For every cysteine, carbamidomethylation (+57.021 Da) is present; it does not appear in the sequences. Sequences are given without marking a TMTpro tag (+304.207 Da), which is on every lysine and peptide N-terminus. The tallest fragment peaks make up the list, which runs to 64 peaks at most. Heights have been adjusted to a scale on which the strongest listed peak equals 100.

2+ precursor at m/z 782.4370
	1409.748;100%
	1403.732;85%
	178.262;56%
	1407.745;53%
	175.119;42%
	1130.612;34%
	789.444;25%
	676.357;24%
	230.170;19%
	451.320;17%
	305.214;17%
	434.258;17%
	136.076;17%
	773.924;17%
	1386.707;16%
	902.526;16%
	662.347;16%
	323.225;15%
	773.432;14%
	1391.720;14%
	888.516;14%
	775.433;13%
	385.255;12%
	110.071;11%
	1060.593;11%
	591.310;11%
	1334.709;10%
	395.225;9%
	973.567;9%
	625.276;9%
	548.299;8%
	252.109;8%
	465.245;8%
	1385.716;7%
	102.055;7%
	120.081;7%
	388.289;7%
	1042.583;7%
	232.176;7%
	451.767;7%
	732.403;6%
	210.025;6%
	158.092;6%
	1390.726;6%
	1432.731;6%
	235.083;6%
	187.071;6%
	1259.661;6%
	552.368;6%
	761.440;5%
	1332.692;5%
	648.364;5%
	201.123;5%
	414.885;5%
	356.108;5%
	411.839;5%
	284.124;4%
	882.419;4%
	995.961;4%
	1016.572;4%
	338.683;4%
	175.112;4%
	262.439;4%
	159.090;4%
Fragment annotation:
102.055: imm(E)
158.092: y1-NH3
175.119: y1
305.214: intact tag
434.258: b1
548.299: b2
591.310: y5
648.364: a3
662.347: y6
676.357: b3
773.432: parent-H2O²⁺
773.924: parent-NH3²⁺
775.433: y7
789.444: b4
888.516: y8
902.526: b5
973.567: b6
1016.572: y9
1042.583: b7-H2O
1060.593: b7
1130.612: y10
Assignment: ENQLLASLSER 0.99
Monoisotopic mass: 1562.8589 Da
Explained intensity: 35%
Cleavages seen: 8 of 10
Species: Mus musculus
Residues whose order the peaks leave open: L8-E10

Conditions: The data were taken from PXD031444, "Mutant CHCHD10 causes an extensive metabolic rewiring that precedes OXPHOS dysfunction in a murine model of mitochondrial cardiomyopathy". This sample is of Mus musculus origin. Conditions of this sample: material: heart. The digest was prepared with trypsin. Fragmentation by HCD; spectra measured on Orbitrap Fusion Lumos.